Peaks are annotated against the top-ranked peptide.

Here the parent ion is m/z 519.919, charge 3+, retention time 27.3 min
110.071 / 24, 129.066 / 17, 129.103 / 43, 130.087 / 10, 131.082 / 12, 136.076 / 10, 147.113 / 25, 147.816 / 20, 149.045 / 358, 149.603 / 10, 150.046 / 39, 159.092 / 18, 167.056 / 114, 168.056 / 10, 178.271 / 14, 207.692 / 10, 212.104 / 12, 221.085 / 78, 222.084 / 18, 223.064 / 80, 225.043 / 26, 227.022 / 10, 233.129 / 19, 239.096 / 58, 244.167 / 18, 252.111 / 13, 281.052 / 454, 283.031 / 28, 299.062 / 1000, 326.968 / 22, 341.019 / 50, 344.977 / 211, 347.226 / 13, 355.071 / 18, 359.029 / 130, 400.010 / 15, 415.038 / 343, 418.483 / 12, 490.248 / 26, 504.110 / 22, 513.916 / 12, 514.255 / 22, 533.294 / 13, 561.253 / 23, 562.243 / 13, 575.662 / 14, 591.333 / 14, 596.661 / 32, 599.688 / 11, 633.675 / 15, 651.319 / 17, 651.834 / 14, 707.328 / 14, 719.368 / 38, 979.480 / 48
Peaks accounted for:
147.113 → y1 +K
347.226 → y3 +TV
533.294 → y5 +AD
719.368 → y6 +W
979.480 → y8 +PY
490.248 → y8^2+
651.319 → y11^2+ +ANH
129.103 → y1-H2O
130.087 → y1-NH3
561.253 → b5-H2O
562.243 → b5-NH3
513.916 → p-H2O^3+
110.071 → immonium H
136.076 → immonium Y
159.092 → immonium W
Peptide call: QQANHPYWADTVK
Est. probability: 90%
PTMs: none; Calculated mass: 1556.7372 Da; Bond coverage: 6 of 12; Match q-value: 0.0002; Protein match: DNA topoisomerase 3-beta-1 (TOP3B, O95985); Location: 356-368; Protein's organism: Homo sapiens

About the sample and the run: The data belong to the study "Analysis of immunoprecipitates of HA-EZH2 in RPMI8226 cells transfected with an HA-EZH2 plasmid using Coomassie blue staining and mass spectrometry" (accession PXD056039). Sample from Homo sapiens. Sample conditions: strain: RPMI8226; material: myeloma cell line immunoprecipitate; genotype: transfected with HA-EZH2 plasmid; treatment: anti-HA immunoprecipitation (bait HA-EZH2); extract: anti-HA immunoprecipitate, SDS-PAGE gel band, trypsin digest. Cleavage enzyme: trypsin. Peptides were fragmented with HCD and the spectra were recorded on LTQ Orbitrap.